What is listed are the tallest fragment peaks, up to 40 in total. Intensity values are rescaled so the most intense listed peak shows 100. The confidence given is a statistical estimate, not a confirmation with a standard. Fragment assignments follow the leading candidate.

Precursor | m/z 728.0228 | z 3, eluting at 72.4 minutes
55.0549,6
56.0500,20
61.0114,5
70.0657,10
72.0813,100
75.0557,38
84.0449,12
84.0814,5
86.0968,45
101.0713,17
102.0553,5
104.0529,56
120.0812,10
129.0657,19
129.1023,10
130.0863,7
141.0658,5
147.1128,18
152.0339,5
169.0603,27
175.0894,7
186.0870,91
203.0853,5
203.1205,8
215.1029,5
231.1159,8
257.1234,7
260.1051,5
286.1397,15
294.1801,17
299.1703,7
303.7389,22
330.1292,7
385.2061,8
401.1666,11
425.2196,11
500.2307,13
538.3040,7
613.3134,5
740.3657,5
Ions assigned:
y1 +K 147.1128
y2 +F 294.1801
y3 +M 425.2196
y4 +L 538.3040
y6 +SD 740.3657
b2 +GQ 186.0870
b3 +I 299.1703
y1-H2O 129.1023
y1-NH3 130.0863
b2-NH3 169.0603
internal AG 129.0657
internal MA-CO 175.0894
internal MA 203.0853
internal VM-CO 203.1205
internal DV 215.1029
internal VM 231.1159
internal AGQ 257.1234
internal MAG 260.1051
internal VDA 286.1397
internal DVD 330.1292
internal VDAV 385.2061
internal DVDA 401.1666
Imm-V 72.0813
Imm-Q-NH3 84.0449
Imm-K-NH3 84.0814
Imm-L/I 86.0968
Imm-Q 101.0713
Imm-M 104.0529
Imm-F 120.0812
Best hit: GQIDVDAVVMAGQSASDLMFK, 90%
Calculated monoisotopic mass: 2181.0446 Da
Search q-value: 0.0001
Protein match: DUF421 family (YcaP) (FTRO_0040530, A0A3F3HFV4)
Observed mass: 2181.047 Da
Order not shown by the fragments: G1-Q2, D4-A15, S16-D17

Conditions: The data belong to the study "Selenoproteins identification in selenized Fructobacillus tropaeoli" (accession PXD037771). Sample: Fructobacillus tropaeoli. Conditions of this sample: strain: CRL 2034; material: cell-free extract; medium: MRSf; time: 24 h growth; extract: size-exclusion chromatography selenium peak fraction, trypsin digest. The protein sample was treated with trypsin for digestion. Fragmentation by HCD; spectra measured on Q Exactive HF.